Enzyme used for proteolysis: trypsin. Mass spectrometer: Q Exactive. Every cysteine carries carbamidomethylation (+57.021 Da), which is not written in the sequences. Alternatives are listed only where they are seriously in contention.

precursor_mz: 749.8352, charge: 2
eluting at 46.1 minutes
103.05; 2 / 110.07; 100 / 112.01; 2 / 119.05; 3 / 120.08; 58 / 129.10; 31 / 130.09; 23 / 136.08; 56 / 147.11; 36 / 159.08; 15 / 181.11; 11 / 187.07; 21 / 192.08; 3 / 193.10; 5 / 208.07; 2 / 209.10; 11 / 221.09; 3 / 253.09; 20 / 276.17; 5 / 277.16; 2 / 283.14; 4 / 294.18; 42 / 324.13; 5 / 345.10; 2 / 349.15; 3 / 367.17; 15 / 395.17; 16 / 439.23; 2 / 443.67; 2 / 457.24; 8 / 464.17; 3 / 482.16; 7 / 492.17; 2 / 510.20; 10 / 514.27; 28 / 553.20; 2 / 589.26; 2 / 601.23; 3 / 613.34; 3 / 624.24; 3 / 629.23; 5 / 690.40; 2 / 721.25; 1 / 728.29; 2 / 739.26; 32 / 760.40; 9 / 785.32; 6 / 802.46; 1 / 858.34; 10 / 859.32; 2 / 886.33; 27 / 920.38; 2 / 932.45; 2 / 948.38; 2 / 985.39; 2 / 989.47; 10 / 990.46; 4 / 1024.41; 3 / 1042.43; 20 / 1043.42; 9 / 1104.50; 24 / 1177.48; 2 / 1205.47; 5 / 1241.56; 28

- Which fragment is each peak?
  - 147.11: y1
- 294.18: y2
- 457.24: y3
- 514.27: y4
- 613.34: y5
- 760.40: y6
- 932.45: y8
- 989.47: y9
- 1104.50: y10
- 1241.56: y11
- 187.07: b2
- 395.17: b4
- 510.20: b5
- 624.24: b7
- 739.26: b8
- 886.33: b9
- 443.67: b9^2
- 985.39: b10
- 1042.43: b11
- 129.10: y1-H2O
- 130.09: y1-NH3
- 276.17: y2-H2O
- 277.16: y2-NH3
- 439.23: y3-H2O
- 721.25: b8-H2O
- 1024.41: b11-H2O
- 159.08: a2
- 367.17: a4
- 858.34: a9
- 181.11: int. AH-CO
- 193.10: int. GY-CO
- 209.10: int. AH
- 221.09: int. GY
- 253.09: int. HD
- 324.13: int. AHD
- 345.10: int. DGGD
- 110.07: imm H
- 120.08: imm F
- 136.08: imm Y

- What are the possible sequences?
  DAAHDGGDFVGYFK
Certainty: 99%

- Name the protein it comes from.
  Flagellar filament outer layer protein (flaA, S6A3W7, Treponema pedis), residues 264 to 277.